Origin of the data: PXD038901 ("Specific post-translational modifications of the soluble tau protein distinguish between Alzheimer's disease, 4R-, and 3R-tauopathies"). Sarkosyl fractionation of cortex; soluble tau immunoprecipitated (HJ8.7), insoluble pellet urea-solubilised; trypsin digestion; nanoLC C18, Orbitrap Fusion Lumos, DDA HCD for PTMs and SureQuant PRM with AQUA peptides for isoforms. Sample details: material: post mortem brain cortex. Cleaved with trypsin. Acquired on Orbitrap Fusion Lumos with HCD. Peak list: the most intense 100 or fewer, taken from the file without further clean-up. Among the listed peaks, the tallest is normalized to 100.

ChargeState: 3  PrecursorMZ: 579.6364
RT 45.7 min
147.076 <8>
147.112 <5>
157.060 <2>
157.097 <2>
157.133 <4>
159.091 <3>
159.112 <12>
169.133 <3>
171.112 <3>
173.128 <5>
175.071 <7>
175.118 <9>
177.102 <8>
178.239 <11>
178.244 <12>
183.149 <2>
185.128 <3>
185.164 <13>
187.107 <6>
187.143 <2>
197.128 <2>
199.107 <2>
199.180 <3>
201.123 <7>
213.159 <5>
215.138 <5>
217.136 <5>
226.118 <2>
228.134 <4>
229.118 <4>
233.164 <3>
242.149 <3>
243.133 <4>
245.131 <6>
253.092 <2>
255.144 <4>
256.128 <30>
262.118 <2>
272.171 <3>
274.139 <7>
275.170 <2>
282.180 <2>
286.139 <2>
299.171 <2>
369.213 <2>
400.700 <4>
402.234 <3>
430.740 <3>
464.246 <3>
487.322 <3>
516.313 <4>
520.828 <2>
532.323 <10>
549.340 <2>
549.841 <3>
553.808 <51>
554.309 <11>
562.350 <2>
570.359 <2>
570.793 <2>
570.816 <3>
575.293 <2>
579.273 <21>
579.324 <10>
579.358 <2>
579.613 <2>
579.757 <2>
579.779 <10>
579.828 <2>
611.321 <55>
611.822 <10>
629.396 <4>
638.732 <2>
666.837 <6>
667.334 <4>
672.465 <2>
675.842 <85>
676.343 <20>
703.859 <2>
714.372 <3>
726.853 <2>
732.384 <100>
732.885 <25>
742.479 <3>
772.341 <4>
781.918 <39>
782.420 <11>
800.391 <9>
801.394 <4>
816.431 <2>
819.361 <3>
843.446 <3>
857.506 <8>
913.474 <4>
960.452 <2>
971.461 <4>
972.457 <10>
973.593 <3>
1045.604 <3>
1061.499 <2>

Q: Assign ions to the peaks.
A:
| m/z | ion |
|---|---|
| 175.118 | y1 |
| 272.171 | y2 |
| 532.323 | y4 |
| 430.740 | y7(2+) |
| 553.808 | y9(2+) |
| 611.321 | y10(2+) |
| 675.842 | y11(2+) |
| 732.384 | y12(2+) |
| 781.918 | y13(2+) |
| 175.071 | b2 |
| 274.139 | b3 |
| 255.144 | y2-NH3 |
| 843.446 | y7-NH3 |
| 666.837 | y11-H2O(2+) |
| 816.431 | y14-H2O(2+) |
| 157.060 | b2-H2O |
| 256.128 | b3-H2O |
| 369.213 | b4-H2O |
| 147.076 | a2 |
| 157.097 | int(VG) |
| 159.112 | int(SV-CO) |
| 185.164 | int(VL-CO) |
| 187.107 | int(SV) |
| 213.159 | int(VL) |
| 215.138 | int(LE-CO) |
| 243.133 | int(LE) |
| 554.309 | y9(2+)+i |
| 611.822 | y10(2+)+i |
| 667.334 | y11-H2O(2+)+i |
| 676.343 | y11(2+)+i |
| 732.885 | y12(2+)+i |
| 782.420 | y13(2+)+i |

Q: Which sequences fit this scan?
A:
1) SSVLEN[Deamidated]FVGRDFLPR (almost certain, 99%)

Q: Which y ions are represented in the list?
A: y1, y2, y4, y7, y9, y10, y11, y12 and y13.

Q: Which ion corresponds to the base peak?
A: m/z 732.384 is assigned as y12(2+), that is, the last 12 residues (LENFVGRDFLPR), charge 2+.

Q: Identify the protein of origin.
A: Dynamin-2 (DNM2, P50570), residues 45 to 59; it is shared, with other genes numbering 2.

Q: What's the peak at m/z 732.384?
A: For m/z 732.384, the assignment is y12(2+): the last 12 residues (LENFVGRDFLPR), charge 2+.